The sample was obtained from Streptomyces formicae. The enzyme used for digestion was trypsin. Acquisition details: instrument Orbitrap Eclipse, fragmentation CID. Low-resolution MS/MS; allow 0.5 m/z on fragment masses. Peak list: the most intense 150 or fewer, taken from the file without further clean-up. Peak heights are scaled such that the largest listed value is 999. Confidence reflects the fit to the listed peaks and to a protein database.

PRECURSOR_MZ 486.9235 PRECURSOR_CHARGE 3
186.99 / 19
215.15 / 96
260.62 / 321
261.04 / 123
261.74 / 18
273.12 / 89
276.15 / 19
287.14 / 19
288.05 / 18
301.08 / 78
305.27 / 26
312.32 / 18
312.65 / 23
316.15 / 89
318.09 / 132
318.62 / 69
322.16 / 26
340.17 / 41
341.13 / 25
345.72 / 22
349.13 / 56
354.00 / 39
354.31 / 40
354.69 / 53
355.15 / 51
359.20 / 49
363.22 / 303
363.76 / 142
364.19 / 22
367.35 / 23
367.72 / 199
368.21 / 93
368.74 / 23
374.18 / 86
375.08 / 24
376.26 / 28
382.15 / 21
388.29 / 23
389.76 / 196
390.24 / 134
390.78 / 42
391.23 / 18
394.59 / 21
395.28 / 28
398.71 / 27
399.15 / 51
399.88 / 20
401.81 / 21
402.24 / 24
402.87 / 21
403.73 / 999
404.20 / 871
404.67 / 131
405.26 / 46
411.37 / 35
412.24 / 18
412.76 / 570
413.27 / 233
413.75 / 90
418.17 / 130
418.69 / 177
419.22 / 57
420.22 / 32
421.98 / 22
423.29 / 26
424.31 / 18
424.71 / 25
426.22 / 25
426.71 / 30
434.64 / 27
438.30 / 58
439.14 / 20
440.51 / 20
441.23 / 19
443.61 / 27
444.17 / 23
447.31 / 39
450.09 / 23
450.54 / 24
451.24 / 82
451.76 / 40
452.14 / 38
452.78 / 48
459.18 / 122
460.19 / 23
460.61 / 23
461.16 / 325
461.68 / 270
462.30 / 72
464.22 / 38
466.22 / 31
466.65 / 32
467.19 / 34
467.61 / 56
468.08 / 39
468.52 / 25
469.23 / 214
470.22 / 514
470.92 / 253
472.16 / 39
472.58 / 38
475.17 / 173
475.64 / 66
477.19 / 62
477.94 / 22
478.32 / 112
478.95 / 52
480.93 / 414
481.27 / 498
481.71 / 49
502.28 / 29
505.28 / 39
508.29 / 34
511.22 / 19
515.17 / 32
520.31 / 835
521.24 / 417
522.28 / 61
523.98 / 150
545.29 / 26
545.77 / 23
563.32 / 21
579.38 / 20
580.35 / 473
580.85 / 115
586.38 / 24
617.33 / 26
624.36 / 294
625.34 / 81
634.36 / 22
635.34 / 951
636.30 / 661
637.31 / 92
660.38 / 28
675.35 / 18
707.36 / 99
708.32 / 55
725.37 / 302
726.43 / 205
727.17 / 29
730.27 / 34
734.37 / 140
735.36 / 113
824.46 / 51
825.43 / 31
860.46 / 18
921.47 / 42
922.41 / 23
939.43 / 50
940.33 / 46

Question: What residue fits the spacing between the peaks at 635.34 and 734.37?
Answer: Taking the difference yields 99.03, in agreement with valine (V), residue mass 99.07.

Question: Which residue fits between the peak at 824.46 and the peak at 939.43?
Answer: The difference is 114.97, which corresponds to aspartate (D), residue mass 115.03.

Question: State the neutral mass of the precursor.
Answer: 1457.749 Da, where the mass equals 3 times (m/z − 1.00728).

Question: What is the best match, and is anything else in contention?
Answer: (+304.21)-DGFTVDPTFR
Reliability: 99%

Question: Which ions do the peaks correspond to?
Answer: y2 322.16, y3 423.29, y4 520.31, y4++ 260.62, y5 635.34, y5++ 318.09, y6 734.37, y6++ 367.72, y7++ 418.69, b2 477.19, b3 624.36, b4 725.37, b5 824.46, b5++ 412.76, b6 939.43, b6++ 470.22, b2-H2O 459.18, b4-H2O 707.36, b5-H2O++ 403.73, b6-H2O++ 461.16, precursor-H2O+++ 481.27, b2-H2O M+1 460.19, b3 M+1 625.34, b4-H2O M+1 708.32, b5 M+1 825.43

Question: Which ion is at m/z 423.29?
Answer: That's y3 at m/z 423.29, in other words the last 3 residues (TFR), charge 1+.

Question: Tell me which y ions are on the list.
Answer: y2, y3, y4, y5, y6 and y7.

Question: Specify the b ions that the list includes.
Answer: b2, b3, b4, b5 and b6.